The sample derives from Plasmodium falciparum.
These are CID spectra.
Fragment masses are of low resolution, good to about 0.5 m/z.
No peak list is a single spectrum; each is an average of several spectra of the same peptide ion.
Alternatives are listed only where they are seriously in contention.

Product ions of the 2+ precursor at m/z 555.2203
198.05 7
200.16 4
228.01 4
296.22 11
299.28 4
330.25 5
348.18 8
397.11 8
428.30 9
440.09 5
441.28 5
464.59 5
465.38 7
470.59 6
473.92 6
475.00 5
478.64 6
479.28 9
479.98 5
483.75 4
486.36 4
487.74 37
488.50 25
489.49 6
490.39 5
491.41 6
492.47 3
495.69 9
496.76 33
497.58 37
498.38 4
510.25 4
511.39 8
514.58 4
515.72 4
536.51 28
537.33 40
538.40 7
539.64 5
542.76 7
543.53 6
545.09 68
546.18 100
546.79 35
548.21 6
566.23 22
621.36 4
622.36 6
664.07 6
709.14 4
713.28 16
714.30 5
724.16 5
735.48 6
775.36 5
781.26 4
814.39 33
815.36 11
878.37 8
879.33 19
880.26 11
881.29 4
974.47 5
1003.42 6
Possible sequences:
1. S[Phospho]GATFSMSNK - 99%
Mods: phosphorylation on S1
Share of listed intensity explained: 31%
Cleavages seen: 5 of 9
Interpreted peaks:
* 198.05 = b3-H3PO4
* 296.22 = b3
* 299.28 = b4-H3PO4
* 330.25 = y3-H2O
* 348.18 = y3
* 397.11 = b4
* 479.28 = y4
* 546.18 = precursor-H2O^2+
* 548.21 = y5-H2O
* 566.23 = y5
* 713.28 = y6
* 714.30 = y6 iso1
* 814.39 = y7
* 815.36 = y7 iso1